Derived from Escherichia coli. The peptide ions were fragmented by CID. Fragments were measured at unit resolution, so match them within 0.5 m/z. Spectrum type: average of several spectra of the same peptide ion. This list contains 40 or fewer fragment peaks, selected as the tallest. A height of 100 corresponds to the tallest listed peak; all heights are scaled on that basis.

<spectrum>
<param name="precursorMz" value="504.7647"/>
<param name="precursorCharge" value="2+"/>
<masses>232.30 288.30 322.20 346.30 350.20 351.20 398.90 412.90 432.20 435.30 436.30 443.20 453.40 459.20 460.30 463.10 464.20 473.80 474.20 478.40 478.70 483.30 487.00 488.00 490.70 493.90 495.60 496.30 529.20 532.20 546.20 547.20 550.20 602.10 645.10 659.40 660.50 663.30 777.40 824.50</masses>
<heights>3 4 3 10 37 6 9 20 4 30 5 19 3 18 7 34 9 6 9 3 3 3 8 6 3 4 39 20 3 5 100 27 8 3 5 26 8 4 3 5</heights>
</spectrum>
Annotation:
* 346.30 = y3 +NGR
* 459.20 = y4 +L
* 546.20 = y5 +S
* 659.40 = y6 +I
* 398.90 = y7^2 +H
* 350.20 = b3 +Q(pyro)TH
* 463.10 = b4 +I
* 550.20 = b5 +S
* 663.30 = b6 +L
* 777.40 = b7 +N
* 529.20 = y5-NH3
* 532.20 = b5-H2O
* 322.20 = a3
* 495.60 = precursor-H2O^2
* 351.20 = b3 M+1
* 460.30 = y4 M+1
* 464.20 = b4 M+1
* 547.20 = y5 M+1
* 660.50 = y6 M+1
Likeliest peptide: Q(pyro)THISLNGR
Est. probability: 99%
PTMs: cyclisation to pyroglutamate on Q1
Elemental formula: C42H69N15O14
Theoretical neutral mass: 1007.5148 Da
Matched intensity: 68%
Bonds covered: 6 of 8
Protein match: AsmA family protein YicH (yicH, P31433)
Residues: 485-493